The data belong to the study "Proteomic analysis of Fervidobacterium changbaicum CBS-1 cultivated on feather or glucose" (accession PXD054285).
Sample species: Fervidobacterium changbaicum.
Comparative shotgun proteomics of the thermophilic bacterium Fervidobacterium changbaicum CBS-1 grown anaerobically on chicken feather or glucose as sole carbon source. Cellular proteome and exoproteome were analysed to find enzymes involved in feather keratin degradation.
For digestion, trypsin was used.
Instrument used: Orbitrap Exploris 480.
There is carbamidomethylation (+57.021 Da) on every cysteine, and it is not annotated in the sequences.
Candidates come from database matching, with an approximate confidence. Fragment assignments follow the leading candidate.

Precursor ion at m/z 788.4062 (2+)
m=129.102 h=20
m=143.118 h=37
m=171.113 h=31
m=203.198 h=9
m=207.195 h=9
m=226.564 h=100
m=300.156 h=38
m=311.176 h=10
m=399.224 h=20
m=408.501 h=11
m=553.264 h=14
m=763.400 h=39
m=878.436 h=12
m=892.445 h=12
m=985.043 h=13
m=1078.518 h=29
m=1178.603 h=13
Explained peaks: 553.26 = y5+; 763.40 = y7+; 892.45 = y8+; 1078.52 = y9+; 171.11 = b2+; 300.16 = b3+; 399.22 = b4+; 129.10 = y1-H2O+; 143.12 = a2+
Rank 1: GIEVVWEPIAGDYK 99%
PTMs: none
Elemental formula: C74H110N16O22
Share of listed intensity explained: 57%
Bond coverage: 7 of 13
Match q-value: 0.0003
From protein: ABC transporter substrate-binding protein (CBS1_05495, A0ABX5QRX1)